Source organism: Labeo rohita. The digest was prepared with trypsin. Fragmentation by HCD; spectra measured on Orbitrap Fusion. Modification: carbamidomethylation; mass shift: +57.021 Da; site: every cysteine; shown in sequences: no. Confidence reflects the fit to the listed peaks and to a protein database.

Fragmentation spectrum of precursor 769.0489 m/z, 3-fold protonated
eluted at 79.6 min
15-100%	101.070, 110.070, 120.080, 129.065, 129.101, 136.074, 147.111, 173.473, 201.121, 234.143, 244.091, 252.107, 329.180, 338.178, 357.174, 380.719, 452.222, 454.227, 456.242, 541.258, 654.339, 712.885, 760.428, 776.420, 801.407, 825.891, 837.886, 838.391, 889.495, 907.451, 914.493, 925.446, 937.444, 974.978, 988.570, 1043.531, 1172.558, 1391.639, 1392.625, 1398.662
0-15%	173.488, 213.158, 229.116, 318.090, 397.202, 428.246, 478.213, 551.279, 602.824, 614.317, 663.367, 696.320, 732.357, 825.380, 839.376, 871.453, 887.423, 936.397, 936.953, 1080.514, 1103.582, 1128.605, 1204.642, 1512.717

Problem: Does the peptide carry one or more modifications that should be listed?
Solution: Nope.

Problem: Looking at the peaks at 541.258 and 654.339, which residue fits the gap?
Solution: The gap comes to 113.081. The residue that fits is leucine or isoleucine (L/I), residue mass 113.084.

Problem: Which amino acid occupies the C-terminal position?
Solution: Lysine (K)

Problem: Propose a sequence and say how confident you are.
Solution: GADLVSIHNPEEEIFLSGYSK
Match confidence: confident, 99%
Close rivals: none

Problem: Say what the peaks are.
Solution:
147.111  y1
234.143  y2
397.202  y3
454.227  y4
541.258  y5
654.339  y6
801.407  y7
914.493  y8
1043.531  y9
1398.662  y12
1512.717  y13
825.380  y14++
925.446  y16++
974.978  y17++
129.065  b2
244.091  b3
357.174  b4
456.242  b5
907.451  b9
1391.639  b13
696.320  b13++
129.101  y1-H2O
1080.514  y19-NH3++
101.070  a2
329.180  a4
428.246  a5
201.121  internal SI
213.158  internal LV
229.116  internal DL
252.107  internal HN
338.178  internal SIH
452.222  internal SIHN
110.070  imm(H)
120.080  imm(F)
136.074  imm(Y)

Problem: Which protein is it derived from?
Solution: Macrophage mannose receptor 1-like protein (ROHU_032108, A0A498LHV4), residues 1931 to 1951 (not unique: other genes encoding it, 1).

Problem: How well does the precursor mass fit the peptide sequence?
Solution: Against the calculated m/z of 769.0497, the error is -1.1 ppm.

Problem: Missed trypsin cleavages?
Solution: No site was missed.

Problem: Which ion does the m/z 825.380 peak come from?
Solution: The identity of the m/z 825.380 peak is y14++: the last 14 residues (HNPEEEIFLSGYSK), charge 2+.